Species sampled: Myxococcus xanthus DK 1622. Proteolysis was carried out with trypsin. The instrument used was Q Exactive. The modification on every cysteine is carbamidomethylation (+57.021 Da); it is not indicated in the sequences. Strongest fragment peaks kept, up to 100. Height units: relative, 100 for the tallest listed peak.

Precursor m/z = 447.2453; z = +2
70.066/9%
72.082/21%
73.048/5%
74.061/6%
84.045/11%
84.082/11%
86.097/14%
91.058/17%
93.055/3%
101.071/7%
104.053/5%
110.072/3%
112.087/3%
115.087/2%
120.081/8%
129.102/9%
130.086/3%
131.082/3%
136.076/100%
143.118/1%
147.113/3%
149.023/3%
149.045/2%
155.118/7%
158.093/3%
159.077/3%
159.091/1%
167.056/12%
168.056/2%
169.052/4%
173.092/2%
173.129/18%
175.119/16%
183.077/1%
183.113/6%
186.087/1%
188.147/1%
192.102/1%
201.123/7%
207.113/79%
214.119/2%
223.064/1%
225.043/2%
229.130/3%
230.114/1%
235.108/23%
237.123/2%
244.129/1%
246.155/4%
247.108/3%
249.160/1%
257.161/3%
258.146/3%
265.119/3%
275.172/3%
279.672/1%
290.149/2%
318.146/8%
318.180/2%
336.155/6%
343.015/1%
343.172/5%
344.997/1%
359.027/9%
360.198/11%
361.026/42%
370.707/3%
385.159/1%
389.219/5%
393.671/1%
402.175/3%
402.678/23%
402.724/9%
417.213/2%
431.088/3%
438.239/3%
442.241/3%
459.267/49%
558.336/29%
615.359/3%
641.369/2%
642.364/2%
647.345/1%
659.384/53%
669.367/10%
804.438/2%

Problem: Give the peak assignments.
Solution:
y1+ 175.12
y2+ 246.16
y3+ 360.20
y4+ 459.27
y5+ 558.34
y5++ 279.67
y6+ 659.38
b2+ 235.11
b3+ 336.16
y1-NH3+ 158.09
y2-NH3+ 229.13
y3-NH3+ 343.17
y4-NH3+ 442.24
y6-H2O+ 641.37
y6-NH3+ 642.36
y7-H2O+ 804.44
y7-H2O++ 402.72
b3-H2O+ 318.15
b4-H2O+ 417.21
a2+ 207.11
precursor-H2O++ 438.24
int. TV-CO 173.13
int. TV-H2O 183.11
int. NA 186.09
int. TV 201.12
int. VN 214.12
int. YT-CO 237.12
int. YT-H2O 247.11
int. YT 265.12
immonium V 72.08
immonium T 74.06
immonium R-NH3 112.09
immonium Y 136.08

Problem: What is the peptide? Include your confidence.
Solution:
1. AYTVVNAR	99%

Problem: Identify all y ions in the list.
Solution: y1, y2, y3, y4, y5 and y6.